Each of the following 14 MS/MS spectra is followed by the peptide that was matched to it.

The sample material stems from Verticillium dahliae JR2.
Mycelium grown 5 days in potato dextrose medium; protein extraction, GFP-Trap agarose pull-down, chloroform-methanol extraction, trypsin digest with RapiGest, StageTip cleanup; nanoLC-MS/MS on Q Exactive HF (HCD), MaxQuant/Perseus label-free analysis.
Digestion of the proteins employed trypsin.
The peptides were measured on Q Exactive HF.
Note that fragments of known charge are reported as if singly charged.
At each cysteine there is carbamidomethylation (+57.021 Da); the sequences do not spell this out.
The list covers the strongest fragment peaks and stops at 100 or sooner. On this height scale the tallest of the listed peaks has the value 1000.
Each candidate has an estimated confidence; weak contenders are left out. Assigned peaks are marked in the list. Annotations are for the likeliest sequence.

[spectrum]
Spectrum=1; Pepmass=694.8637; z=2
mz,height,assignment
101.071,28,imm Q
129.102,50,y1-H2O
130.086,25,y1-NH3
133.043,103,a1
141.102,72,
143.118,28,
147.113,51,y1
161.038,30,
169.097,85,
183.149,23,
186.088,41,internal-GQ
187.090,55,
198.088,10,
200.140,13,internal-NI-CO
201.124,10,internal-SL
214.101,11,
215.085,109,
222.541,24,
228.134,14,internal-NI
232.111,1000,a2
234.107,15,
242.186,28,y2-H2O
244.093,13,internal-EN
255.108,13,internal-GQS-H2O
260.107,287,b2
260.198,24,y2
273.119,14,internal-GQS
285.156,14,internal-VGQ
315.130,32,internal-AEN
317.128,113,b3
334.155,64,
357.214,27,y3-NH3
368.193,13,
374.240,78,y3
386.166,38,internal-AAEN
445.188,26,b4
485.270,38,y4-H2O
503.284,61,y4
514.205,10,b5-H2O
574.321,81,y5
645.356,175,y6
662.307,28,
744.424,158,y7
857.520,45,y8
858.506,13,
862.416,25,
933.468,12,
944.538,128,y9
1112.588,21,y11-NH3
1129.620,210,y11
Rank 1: CVGQSLVAAENIK (high)

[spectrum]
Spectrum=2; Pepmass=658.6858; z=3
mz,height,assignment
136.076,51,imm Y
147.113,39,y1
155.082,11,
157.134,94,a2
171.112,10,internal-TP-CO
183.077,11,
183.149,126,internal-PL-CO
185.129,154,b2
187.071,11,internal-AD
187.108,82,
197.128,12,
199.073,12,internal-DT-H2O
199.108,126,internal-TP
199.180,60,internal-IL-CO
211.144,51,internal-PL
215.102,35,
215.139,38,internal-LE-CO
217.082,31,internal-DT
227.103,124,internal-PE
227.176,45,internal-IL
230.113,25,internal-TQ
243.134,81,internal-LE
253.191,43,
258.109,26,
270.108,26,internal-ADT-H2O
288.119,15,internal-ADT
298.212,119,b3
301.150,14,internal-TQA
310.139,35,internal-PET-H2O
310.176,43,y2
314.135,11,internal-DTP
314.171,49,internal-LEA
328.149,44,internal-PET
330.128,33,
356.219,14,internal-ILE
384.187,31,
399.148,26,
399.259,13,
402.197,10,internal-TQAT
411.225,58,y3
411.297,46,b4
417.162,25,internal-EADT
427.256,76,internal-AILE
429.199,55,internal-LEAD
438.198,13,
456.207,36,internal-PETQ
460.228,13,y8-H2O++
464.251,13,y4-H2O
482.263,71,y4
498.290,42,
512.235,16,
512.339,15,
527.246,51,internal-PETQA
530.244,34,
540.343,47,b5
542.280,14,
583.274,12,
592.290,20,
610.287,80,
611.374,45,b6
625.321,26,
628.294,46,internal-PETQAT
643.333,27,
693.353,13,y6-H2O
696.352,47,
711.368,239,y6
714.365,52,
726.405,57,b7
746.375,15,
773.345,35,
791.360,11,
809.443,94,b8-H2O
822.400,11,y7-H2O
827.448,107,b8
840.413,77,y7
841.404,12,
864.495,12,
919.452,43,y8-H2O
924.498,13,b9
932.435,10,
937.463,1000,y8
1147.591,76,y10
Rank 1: LAILEADTPLPETQATYK (high)

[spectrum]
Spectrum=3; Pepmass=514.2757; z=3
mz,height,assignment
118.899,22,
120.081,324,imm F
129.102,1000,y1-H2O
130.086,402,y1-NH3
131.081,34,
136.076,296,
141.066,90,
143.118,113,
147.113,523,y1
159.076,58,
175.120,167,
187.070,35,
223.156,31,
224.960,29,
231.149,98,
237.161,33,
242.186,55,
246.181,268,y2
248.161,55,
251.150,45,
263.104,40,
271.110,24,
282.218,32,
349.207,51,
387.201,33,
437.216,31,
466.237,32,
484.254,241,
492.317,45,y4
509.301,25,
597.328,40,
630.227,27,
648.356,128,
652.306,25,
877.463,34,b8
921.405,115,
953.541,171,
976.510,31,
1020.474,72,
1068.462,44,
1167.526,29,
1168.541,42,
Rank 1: KFDSSVGRGDFVVK (fairly high)

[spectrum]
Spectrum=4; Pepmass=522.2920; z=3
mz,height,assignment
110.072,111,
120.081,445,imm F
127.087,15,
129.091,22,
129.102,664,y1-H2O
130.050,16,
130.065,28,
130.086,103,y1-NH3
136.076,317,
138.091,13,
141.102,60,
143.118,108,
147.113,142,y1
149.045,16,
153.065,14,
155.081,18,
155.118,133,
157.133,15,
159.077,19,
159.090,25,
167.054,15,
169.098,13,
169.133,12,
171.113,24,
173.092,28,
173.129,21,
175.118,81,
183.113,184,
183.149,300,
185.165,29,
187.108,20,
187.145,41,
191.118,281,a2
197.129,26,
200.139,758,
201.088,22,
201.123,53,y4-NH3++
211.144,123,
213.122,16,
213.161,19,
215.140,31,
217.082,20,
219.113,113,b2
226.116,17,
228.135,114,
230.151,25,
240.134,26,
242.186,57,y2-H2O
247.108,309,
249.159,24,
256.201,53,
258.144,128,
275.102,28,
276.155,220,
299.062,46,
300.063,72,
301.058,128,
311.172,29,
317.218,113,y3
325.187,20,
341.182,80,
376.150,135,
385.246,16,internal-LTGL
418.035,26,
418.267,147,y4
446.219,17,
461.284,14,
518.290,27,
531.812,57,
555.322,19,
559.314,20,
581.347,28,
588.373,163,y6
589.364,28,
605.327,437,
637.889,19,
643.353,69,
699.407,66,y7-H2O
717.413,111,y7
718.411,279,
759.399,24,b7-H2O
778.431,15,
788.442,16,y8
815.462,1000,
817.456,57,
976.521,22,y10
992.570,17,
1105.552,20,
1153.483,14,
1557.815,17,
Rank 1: AFLKESTAEGLTGLK (high)

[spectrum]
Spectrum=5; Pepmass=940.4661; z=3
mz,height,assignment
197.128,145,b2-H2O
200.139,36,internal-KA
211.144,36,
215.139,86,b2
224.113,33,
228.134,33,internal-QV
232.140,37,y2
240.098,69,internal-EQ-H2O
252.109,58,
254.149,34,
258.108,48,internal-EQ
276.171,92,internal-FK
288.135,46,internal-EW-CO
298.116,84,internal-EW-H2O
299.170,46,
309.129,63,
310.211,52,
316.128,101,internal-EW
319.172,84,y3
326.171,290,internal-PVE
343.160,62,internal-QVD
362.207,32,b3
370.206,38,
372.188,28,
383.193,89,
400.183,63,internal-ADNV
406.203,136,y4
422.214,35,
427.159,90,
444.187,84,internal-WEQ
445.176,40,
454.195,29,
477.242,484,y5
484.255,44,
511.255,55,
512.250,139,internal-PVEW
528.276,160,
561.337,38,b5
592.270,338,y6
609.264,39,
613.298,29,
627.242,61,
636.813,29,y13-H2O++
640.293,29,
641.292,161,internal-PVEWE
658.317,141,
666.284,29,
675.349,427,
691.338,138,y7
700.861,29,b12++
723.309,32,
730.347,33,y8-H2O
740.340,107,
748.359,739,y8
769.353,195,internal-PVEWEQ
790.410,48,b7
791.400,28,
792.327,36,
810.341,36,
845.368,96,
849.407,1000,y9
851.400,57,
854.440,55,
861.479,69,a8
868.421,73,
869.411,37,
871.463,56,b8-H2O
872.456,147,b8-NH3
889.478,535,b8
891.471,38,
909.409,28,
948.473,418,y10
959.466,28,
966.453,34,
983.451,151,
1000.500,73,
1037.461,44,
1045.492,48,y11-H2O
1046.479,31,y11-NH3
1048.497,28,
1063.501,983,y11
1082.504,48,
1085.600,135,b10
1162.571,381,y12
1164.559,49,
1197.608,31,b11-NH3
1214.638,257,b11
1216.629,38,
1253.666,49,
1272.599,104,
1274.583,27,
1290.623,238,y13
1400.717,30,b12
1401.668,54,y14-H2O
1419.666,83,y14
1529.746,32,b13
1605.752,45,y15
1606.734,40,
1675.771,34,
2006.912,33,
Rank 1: TIFKADNVPVEWEQVDVTGVDASSGR (high)

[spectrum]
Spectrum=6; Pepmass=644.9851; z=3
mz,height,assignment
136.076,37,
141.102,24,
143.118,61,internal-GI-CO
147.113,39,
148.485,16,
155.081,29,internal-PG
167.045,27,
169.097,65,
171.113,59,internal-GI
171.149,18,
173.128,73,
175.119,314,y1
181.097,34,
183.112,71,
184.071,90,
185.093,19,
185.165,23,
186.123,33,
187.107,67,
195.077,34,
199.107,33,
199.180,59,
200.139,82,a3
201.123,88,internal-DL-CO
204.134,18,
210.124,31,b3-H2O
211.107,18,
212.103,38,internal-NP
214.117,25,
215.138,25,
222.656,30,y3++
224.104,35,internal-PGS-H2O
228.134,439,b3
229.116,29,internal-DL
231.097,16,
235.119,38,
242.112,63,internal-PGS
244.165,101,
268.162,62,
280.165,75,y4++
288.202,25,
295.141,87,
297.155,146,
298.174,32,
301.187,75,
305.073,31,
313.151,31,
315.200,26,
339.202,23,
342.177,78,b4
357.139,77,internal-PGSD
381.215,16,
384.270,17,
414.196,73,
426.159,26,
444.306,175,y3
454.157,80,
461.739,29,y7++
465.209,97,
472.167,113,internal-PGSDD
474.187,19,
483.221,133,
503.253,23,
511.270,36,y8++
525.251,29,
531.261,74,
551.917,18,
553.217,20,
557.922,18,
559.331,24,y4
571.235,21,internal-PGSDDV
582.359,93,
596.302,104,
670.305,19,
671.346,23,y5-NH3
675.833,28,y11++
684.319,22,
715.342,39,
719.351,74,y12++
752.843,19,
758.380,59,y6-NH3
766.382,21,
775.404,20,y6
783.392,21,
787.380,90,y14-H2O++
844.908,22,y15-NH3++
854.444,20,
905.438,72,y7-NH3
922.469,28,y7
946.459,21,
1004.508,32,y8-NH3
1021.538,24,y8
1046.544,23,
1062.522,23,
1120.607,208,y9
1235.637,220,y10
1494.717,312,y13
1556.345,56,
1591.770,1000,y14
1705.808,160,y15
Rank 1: GGINPGSDDVVFSEDLRR (high)

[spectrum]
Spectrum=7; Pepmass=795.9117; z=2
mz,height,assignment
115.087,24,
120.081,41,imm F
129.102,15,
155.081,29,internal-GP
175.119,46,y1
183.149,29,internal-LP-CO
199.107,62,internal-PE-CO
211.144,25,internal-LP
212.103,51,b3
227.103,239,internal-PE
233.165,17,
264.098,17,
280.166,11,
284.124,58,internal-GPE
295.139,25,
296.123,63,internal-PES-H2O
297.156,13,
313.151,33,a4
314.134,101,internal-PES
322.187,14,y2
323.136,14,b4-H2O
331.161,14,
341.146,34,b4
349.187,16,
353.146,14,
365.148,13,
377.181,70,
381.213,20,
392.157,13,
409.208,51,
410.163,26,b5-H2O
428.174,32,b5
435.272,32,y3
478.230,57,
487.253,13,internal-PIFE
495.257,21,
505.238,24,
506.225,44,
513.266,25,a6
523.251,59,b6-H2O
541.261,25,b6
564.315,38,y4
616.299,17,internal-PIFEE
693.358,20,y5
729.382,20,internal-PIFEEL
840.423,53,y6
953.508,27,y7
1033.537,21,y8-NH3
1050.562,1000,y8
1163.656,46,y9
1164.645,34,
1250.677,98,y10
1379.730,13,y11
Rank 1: GGPESLPIFEELFR (high)

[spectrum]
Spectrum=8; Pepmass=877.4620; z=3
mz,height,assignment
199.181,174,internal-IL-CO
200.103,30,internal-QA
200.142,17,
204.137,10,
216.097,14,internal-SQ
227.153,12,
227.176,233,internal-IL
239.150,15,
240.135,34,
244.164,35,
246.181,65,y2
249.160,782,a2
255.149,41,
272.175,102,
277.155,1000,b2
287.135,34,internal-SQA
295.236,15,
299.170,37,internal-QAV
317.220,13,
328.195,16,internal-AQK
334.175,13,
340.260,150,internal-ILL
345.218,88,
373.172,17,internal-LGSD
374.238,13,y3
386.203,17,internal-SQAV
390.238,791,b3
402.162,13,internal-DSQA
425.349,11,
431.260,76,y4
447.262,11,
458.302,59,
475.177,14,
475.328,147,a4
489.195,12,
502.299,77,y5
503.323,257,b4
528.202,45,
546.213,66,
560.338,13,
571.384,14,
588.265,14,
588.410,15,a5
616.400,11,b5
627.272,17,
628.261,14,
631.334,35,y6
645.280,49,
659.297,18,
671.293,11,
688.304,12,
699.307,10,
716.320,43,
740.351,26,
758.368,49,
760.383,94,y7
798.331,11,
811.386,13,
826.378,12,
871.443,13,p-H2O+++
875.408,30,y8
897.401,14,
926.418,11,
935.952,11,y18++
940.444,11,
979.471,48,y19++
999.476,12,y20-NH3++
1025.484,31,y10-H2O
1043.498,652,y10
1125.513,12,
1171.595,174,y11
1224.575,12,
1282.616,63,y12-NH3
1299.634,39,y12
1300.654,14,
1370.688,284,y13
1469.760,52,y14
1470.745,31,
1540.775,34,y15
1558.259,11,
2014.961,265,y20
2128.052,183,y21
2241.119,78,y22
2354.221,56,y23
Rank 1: YILLLGSDSQAVAQKPADEEAGQVK (high)

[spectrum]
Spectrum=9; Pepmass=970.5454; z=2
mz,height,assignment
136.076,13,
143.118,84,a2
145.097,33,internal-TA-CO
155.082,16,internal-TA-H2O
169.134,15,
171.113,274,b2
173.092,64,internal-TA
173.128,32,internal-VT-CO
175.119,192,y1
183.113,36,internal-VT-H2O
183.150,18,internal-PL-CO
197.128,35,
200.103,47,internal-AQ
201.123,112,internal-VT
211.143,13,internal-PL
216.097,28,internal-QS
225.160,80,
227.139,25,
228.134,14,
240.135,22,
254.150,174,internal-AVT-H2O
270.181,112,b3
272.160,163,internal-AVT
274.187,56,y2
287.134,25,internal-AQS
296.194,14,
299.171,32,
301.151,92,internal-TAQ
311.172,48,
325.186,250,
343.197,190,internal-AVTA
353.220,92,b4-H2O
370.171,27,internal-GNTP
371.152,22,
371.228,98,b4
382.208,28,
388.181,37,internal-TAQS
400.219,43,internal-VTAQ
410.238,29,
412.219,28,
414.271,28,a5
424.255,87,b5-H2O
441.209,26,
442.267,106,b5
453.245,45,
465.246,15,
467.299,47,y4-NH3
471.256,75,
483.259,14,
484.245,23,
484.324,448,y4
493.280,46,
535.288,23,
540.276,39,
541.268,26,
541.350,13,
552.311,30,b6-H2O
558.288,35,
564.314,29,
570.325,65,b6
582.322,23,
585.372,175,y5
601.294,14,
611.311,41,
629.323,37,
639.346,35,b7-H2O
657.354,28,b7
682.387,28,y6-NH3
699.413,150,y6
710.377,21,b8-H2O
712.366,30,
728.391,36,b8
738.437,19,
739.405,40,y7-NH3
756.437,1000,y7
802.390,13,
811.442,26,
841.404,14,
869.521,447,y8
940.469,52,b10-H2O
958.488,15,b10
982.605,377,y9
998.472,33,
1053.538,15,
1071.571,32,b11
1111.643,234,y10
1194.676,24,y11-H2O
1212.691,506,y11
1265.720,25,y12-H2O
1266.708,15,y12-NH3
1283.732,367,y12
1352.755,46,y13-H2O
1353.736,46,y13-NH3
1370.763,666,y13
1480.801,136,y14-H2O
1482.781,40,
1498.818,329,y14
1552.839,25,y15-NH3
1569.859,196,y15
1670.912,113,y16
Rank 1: VAVTAQSATELIGNTPLVR (high)

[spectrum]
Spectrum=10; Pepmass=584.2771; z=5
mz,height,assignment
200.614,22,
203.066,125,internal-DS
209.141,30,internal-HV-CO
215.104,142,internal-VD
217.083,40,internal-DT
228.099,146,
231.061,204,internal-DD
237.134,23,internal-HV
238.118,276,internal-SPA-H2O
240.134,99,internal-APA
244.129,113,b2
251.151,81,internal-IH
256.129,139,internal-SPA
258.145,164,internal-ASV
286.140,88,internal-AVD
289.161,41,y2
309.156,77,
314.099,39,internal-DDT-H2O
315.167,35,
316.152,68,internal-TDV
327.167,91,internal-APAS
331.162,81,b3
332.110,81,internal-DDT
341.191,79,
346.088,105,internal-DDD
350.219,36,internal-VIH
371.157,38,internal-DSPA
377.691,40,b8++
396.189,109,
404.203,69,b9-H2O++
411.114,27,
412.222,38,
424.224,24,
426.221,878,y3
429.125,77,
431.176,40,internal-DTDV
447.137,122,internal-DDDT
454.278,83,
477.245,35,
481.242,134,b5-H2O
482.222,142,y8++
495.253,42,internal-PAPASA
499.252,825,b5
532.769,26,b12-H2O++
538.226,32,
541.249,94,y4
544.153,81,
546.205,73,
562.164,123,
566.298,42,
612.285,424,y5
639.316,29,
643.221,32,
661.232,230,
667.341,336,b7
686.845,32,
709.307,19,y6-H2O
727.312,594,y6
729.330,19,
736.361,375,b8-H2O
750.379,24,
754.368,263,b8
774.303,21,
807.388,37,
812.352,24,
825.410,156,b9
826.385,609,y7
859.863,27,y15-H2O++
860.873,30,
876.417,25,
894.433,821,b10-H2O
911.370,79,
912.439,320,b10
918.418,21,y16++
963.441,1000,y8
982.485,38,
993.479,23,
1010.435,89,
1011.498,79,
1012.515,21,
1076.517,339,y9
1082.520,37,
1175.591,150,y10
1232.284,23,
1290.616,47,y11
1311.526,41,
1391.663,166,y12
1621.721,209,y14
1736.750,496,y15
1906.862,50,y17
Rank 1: KDSPAPASASVAVDDDTDVIHVDADHNR (high)

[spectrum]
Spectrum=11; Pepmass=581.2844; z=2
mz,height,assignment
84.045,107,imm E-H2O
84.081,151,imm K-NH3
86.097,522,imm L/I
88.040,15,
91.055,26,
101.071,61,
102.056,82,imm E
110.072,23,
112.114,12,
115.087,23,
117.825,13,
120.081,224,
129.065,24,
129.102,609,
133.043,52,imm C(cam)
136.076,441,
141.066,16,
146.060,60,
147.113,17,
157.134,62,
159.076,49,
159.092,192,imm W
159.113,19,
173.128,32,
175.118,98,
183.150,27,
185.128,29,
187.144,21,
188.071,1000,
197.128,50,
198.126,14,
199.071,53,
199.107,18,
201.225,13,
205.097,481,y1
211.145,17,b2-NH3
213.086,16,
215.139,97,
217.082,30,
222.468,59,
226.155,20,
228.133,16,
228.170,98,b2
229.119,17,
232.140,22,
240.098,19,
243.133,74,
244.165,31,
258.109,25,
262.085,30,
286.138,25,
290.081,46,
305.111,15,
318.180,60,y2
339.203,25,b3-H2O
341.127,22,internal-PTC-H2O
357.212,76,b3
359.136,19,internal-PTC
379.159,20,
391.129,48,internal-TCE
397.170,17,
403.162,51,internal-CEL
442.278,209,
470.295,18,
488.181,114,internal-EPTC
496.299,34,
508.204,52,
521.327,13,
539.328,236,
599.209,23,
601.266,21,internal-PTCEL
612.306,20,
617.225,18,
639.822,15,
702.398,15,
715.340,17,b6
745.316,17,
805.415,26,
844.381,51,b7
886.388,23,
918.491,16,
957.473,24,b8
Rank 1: VKEPTCELW (fairly high)

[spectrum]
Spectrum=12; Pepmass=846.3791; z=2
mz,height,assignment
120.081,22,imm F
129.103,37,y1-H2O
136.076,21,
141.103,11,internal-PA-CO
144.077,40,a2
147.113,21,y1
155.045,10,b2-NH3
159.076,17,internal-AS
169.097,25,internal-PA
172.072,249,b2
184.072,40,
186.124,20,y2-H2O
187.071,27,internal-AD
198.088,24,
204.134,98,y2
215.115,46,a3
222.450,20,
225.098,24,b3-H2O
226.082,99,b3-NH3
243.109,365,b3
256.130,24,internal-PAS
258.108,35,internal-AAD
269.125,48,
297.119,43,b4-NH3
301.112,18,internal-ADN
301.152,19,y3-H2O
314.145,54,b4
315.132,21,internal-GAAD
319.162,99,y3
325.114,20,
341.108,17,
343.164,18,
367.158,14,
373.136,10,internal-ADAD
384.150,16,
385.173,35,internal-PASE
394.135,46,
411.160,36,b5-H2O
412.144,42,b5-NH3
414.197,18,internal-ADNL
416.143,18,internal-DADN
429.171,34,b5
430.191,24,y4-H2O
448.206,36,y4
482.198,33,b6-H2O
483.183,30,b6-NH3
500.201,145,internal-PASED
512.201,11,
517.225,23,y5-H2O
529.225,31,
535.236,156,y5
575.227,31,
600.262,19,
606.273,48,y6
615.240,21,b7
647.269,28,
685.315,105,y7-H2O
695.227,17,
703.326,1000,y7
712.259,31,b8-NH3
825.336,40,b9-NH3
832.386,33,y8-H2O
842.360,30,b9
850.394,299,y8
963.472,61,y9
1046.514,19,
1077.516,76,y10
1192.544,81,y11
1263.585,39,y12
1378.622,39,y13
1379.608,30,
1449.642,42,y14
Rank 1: NGAADADNLFPASEDGK (high)

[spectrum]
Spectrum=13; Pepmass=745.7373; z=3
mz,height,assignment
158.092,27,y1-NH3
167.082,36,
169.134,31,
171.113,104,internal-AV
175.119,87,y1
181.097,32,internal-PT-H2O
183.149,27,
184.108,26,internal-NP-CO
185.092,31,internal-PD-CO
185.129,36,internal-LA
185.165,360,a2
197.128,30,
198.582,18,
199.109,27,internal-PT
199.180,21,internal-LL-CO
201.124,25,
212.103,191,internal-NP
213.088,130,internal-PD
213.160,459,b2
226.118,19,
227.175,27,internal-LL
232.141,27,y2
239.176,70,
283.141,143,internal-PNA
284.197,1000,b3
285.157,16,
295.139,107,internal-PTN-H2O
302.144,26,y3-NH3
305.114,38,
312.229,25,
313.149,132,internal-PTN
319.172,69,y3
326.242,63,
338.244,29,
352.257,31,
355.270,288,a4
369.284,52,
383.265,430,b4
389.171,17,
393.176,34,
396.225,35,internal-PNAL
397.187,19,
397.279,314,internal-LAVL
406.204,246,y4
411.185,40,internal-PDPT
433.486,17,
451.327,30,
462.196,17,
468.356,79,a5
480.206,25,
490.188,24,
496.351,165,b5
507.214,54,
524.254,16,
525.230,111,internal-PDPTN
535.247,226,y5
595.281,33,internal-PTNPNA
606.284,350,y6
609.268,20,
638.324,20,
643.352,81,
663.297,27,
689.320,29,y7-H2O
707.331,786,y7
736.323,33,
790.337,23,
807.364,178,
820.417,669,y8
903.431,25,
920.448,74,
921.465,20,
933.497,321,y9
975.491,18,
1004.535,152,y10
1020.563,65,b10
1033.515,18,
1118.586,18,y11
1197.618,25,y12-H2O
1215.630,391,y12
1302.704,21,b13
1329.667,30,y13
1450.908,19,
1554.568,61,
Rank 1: VLAVLPDPTNPNALLTAESSGR (high)

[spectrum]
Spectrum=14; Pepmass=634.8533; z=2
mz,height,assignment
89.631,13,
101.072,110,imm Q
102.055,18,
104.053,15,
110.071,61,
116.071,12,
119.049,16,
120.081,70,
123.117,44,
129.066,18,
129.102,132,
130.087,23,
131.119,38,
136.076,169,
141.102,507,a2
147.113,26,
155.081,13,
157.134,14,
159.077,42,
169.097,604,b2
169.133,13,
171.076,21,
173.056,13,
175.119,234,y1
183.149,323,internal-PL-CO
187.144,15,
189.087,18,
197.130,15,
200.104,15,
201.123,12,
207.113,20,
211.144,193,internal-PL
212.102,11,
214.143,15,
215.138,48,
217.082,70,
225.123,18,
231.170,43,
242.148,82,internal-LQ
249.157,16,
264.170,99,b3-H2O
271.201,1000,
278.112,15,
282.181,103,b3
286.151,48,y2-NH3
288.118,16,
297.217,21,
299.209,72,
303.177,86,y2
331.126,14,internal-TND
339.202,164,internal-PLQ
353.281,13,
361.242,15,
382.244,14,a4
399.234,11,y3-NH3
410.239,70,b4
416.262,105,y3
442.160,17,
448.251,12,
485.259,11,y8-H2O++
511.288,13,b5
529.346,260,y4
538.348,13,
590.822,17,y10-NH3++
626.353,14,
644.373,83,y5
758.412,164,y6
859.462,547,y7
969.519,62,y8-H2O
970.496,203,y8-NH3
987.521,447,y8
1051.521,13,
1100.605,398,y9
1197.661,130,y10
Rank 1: APLQTNDLLQR (high)